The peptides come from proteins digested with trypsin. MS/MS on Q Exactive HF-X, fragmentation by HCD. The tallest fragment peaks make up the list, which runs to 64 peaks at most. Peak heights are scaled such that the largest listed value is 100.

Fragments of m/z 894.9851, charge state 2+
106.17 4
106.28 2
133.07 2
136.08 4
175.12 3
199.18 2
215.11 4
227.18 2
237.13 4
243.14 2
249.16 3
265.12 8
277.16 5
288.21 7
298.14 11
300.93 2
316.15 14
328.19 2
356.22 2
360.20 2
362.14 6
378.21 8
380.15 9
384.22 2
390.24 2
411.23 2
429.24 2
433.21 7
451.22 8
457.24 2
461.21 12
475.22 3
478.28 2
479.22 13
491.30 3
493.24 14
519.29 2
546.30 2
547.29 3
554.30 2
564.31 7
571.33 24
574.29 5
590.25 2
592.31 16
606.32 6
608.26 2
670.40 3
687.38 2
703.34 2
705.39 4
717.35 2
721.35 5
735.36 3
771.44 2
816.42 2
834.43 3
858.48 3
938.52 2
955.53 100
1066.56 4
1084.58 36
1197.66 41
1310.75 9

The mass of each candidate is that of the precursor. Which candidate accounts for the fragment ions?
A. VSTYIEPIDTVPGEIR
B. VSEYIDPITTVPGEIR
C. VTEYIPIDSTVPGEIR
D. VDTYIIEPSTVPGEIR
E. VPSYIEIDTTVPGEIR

Candidate D, VDTYIIEPSTVPGEIR.

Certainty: confident
Identified fragments: {"136.08": "Y immonium", "175.12": "y1", "199.18": "int(II-CO)", "215.11": "b2", "227.18": "int(II)", "237.13": "int(TY-CO)", "243.14": "int(IE)", "249.16": "int(YI-CO)", "265.12": "int(TY)", "277.16": "int(YI)", "288.21": "y2", "298.14": "b3-H2O", "316.15": "b3", "356.22": "int(IIE)", "360.20": "int(TYI-H2O)", "362.14": "int(DTY-H2O)", "378.21": "int(TYI)", "380.15": "int(DTY)", "390.24": "int(YII)", "451.22": "a4", "461.21": "b4-H2O", "479.22": "b4", "493.24": "int(DTYI)", "519.29": "int(YIIE)", "554.30": "y5-NH3", "564.31": "a5", "571.33": "y5", "574.29": "b5-H2O", "592.31": "b5", "670.40": "y6", "687.38": "b6-H2O", "705.39": "b6", "771.44": "y7", "816.42": "b7-H2O", "834.43": "b7", "858.48": "y8", "955.53": "y9", "1066.56": "y10-H2O", "1084.58": "y10", "1197.66": "y11", "1310.75": "y12"}